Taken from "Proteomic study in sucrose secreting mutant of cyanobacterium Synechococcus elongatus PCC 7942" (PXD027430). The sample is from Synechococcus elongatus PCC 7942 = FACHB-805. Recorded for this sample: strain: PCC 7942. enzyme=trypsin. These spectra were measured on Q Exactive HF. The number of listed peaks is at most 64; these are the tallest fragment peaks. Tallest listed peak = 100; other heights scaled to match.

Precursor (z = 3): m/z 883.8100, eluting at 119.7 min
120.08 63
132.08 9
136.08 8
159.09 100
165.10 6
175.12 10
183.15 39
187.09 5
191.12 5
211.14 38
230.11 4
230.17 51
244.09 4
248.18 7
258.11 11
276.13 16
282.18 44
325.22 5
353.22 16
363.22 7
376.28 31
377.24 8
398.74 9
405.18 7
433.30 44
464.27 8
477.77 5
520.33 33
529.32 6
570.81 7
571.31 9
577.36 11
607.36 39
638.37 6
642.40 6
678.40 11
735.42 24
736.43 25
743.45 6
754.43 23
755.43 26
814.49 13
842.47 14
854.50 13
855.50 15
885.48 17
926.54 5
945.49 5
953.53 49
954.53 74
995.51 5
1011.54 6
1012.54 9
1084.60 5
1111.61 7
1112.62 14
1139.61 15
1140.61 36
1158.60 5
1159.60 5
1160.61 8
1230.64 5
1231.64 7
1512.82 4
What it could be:
1. (tmt)-FSLTGFAWPLAAFQEFSSGK(tmt)	99%
Elemental formula: C122[13C]8H187N25[15N]2O32 | Monoisotopic mass: 2648.4045 Da | Precursor neutral mass: 2648.408 Da
Marked peaks:
mz,ion
159.09,W immonium
120.08,F immonium
230.17,intact tag
953.53,b7
282.18,internal PLA
433.30,y2
607.36,y4
183.15,internal PL-CO
211.14,internal PL
520.33,y3
376.28,y1
735.42,b5
754.43,y5
353.22,internal PLAA
276.13,internal FQ
1139.61,b8
577.36,b3
678.40,b4
258.11,internal QE
464.27,b2
377.24,b1
1160.61,y8 iso2
405.18,internal FQE
1111.61,a8
1011.54,y7
1159.60,y8 iso1
1158.60,y8
230.11,internal QE-CO